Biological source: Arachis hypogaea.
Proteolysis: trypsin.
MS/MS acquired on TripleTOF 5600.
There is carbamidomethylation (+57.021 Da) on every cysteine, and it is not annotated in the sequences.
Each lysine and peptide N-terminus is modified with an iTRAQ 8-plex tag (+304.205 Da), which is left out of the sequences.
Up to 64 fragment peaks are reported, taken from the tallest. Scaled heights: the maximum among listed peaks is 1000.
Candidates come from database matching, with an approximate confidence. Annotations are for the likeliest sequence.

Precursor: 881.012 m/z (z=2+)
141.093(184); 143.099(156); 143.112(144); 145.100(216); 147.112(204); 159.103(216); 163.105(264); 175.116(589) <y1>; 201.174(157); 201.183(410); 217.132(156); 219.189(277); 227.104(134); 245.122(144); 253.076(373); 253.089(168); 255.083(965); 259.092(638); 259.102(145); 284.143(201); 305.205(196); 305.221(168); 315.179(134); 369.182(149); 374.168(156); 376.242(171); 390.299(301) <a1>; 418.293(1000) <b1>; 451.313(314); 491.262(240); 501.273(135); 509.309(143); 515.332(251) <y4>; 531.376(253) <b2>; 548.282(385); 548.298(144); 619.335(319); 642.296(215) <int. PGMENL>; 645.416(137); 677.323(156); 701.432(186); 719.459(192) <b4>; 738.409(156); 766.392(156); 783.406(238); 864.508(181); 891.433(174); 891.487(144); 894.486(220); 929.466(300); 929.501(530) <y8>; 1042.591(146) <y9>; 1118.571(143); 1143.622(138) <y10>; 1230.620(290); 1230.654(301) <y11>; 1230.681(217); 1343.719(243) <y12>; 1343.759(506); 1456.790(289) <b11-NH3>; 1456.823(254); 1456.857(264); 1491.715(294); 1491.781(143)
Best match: IISTIPGMENLLR
Match confidence: confident
Other possibilities: none found
Molecular formula: C71[13C]7H137N20[15N]O22S | Monoisotopic mass: 1760.0173 Da | Protein match: Glycosyltransferase (Ahy_Scaffold1g107493, A0A444WVV9) | Protein positions: 172-184 | Residues the ladder does not order: P6-E9, N10-L12